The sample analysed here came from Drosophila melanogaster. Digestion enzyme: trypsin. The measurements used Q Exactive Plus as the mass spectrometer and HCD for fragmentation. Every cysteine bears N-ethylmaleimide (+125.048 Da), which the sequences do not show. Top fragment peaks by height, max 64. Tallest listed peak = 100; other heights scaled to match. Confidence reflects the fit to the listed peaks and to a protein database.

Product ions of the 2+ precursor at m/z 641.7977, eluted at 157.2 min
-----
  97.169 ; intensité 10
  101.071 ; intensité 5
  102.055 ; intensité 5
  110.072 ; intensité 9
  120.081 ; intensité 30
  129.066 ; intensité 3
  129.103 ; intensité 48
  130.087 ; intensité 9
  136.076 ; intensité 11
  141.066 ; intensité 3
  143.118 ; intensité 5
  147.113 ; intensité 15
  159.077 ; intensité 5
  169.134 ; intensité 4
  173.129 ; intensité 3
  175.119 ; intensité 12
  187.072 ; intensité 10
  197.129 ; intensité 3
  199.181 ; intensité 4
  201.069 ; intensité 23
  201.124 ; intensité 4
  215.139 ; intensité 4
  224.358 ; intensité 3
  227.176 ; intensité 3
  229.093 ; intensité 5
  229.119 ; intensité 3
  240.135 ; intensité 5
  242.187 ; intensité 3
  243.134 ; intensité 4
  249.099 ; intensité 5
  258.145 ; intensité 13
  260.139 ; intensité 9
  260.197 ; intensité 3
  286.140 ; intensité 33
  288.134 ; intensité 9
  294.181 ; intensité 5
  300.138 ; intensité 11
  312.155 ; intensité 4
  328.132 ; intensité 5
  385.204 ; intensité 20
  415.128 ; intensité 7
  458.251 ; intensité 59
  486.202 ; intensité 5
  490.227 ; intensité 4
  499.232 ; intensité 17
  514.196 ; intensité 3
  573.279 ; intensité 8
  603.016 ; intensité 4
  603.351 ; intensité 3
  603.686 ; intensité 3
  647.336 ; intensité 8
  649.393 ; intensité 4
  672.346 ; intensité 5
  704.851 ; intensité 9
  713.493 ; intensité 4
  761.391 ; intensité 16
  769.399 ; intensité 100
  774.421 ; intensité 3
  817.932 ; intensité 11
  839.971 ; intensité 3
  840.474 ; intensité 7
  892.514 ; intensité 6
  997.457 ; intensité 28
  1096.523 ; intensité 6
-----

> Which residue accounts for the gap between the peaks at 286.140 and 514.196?
A residue mass of 228.057, that of cysteine (C) with N-ethylmaleimide, matches the observed gap of 228.056.

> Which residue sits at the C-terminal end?
Arginine, R.

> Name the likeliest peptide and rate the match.
ADVCPVDPWR (prob. 0.99)

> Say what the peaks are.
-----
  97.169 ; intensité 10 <unknown>
  101.071 ; intensité 5 <unknown>
  102.055 ; intensité 5 <unknown>
  110.072 ; intensité 9 <unknown>
  120.081 ; intensité 30 <unknown>
  129.066 ; intensité 3 <unknown>
  129.103 ; intensité 48 <unknown>
  130.087 ; intensité 9 <unknown>
  136.076 ; intensité 11 <unknown>
  141.066 ; intensité 3 <unknown>
  143.118 ; intensité 5 <unknown>
  147.113 ; intensité 15 <unknown>
  159.077 ; intensité 5 <a2+>
  169.134 ; intensité 4 <PV-CO internal>
  173.129 ; intensité 3 <unknown>
  175.119 ; intensité 12 <y1+>
  187.072 ; intensité 10 <b2+>
  197.129 ; intensité 3 <PV internal>
  199.181 ; intensité 4 <unknown>
  201.069 ; intensité 23 <unknown>
  201.124 ; intensité 4 <unknown>
  215.139 ; intensité 4 <unknown>
  224.358 ; intensité 3 <unknown>
  227.176 ; intensité 3 <unknown>
  229.093 ; intensité 5 <unknown>
  229.119 ; intensité 3 <unknown>
  240.135 ; intensité 5 <unknown>
  242.187 ; intensité 3 <unknown>
  243.134 ; intensité 4 <unknown>
  249.099 ; intensité 5 <unknown>
  258.145 ; intensité 13 <a3+>
  260.139 ; intensité 9 <unknown>
  260.197 ; intensité 3 <unknown>
  286.140 ; intensité 33 <b3+>
  288.134 ; intensité 9 <unknown>
  294.181 ; intensité 5 <unknown>
  300.138 ; intensité 11 <VC-CO internal>
  312.155 ; intensité 4 <PVD internal>
  328.132 ; intensité 5 <VC internal>
  385.204 ; intensité 20 <y6++>
  415.128 ; intensité 7 <unknown>
  458.251 ; intensité 59 <y3+>
  486.202 ; intensité 5 <a4+>
  490.227 ; intensité 4 <y7-H2O++>
  499.232 ; intensité 17 <y7++>
  514.196 ; intensité 3 <b4+>
  573.279 ; intensité 8 <y4+>
  603.016 ; intensité 4 <unknown>
  603.351 ; intensité 3 <unknown>
  603.686 ; intensité 3 <unknown>
  647.336 ; intensité 8 <unknown>
  649.393 ; intensité 4 <unknown>
  672.346 ; intensité 5 <y5+>
  704.851 ; intensité 9 <unknown>
  713.493 ; intensité 4 <unknown>
  761.391 ; intensité 16 <unknown>
  769.399 ; intensité 100 <y6+>
  774.421 ; intensité 3 <unknown>
  817.932 ; intensité 11 <unknown>
  839.971 ; intensité 3 <unknown>
  840.474 ; intensité 7 <unknown>
  892.514 ; intensité 6 <unknown>
  997.457 ; intensité 28 <y7+>
  1096.523 ; intensité 6 <y8+>
-----